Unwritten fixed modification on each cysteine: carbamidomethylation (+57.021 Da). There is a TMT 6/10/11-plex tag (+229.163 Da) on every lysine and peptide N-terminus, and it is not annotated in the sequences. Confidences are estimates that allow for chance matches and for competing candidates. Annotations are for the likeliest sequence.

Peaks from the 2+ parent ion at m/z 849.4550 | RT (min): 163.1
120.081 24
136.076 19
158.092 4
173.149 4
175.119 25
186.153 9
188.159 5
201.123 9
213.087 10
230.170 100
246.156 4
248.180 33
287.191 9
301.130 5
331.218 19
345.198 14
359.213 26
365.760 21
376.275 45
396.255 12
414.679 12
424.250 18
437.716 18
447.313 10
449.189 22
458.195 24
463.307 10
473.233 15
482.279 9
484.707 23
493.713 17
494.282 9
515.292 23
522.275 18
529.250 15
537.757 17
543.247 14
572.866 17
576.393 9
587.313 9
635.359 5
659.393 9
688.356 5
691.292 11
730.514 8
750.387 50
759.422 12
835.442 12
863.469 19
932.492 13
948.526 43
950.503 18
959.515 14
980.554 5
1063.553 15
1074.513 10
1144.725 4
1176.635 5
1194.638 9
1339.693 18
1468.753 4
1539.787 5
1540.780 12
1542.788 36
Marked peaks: 175.119: y1 | 246.156: y2 | 835.442: y7 | 948.526: y8 | 1063.553: y9 | 1176.635: y10 | 359.213: b1 | 522.275: b2 | 635.359: b3 | 750.387: b4 | 863.469: b5 | 950.503: b6 | 158.092: y1-NH3 | 932.492: b6-H2O | 331.218: a1 | 494.282: a2 | 120.081: Imm-F | 136.076: Imm-Y | 230.170: tag ion
Shortlist:
1) EYLDLSFNQIAR (almost certain, 99%)
Formula: C74[13C]4H121N18[15N]O23; Calculated mass: 1696.8987 Da; Mass error: -1.9 ppm; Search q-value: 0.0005; Specificity: one end was not made by the enzyme; Order taken from the database: F7-I10

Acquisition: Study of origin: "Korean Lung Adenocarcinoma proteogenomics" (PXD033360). The sample was obtained from Homo sapiens. Digestion enzyme: trypsin. Acquired on Q Exactive with HCD.